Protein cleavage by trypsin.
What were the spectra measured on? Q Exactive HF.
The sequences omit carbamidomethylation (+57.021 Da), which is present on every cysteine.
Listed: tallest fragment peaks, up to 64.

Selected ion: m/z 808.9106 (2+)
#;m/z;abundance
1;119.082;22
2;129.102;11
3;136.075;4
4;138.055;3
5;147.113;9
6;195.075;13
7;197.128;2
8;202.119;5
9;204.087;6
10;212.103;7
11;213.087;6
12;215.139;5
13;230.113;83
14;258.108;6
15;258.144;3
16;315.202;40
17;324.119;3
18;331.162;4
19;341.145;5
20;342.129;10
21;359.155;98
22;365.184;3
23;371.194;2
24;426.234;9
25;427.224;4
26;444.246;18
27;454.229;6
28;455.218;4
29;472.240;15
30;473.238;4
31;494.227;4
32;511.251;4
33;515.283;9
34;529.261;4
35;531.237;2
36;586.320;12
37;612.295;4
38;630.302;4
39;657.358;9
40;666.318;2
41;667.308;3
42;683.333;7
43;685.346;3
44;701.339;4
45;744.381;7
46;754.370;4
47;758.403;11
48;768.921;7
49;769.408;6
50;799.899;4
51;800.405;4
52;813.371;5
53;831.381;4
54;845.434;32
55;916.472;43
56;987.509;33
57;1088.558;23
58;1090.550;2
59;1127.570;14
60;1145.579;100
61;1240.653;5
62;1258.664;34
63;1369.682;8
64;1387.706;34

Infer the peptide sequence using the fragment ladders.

With a charge of 2+, the precursor at m/z 808.9106 amounts to 1615.807 Da as a neutral molecule.

Beginning at water plus a proton (19.018), read the y ions from the C-terminus:
y1 147.113: +128.095 = K
y3 315.202: +168.089 = possibly A + P
y4 444.246: +129.044 = E
y5 515.283: +71.037 = A
y6 586.320: +71.037 = A
y7 657.358: +71.038 = A
y8 758.403: +101.045 = T
y9 845.434: +87.031 = S
y10 916.472: +71.038 = A
y11 987.509: +71.037 = A
y12 1088.558: +101.049 = T
y13 1145.579: +57.021 = G
y14 1258.664: +113.085 = L/I
y15 1387.706: +129.042 = E
From the last y ion to the whole peptide (MH+): 229.11 = possibly Q + T

Reading the b ions from the N-terminus, with a proton (1.007) as the start:
b2 230.113: +229.106 = possibly Q + T
b3 359.155: +129.042 = E
b4 472.240: +113.085 = L/I
b5 529.261: +57.021 = G
b6 630.302: +101.041 = T
b7 701.339: +71.037 = A

Reading, N- to C-terminus: [229.106 Da]ELGTAASTAAAE[168.089 Da]K (unresolved stretches are given as masses). I and L are not distinguished.

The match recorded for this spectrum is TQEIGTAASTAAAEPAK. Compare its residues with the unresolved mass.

TQ accounts for the 229.106 gap (calc. 229.106).
PA accounts for the 168.089 gap (calc. 168.090).
The whole peptide comes to 1615.805 Da, against 1615.807 measured.

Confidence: secure
Peak assignments:
147.113  y1
315.202  y3
444.246  y4
515.283  y5
586.320  y6
657.358  y7
758.403  y8
845.434  y9
916.472  y10
987.509  y11
1088.558  y12
1145.579  y13
1258.664  y14
1387.706  y15
230.113  b2
359.155  b3
472.240  b4
529.261  b5
630.302  b6
701.339  b7
129.102  y1-18
426.234  y4-18
371.194  y8-17(2+)
1127.570  y13-18
1240.653  y14-18
685.346  y15-18(2+)
212.103  b2-18
213.087  b2-17
341.145  b3-18
342.129  b3-17
454.229  b4-18
455.218  b4-17
511.251  b5-18
612.295  b6-18
683.333  b7-18
754.370  b8-18
202.119  a2
331.162  a3
799.899  precursor-18(2+)
258.108  internal-QE
800.405  precursor-18(2+) isotope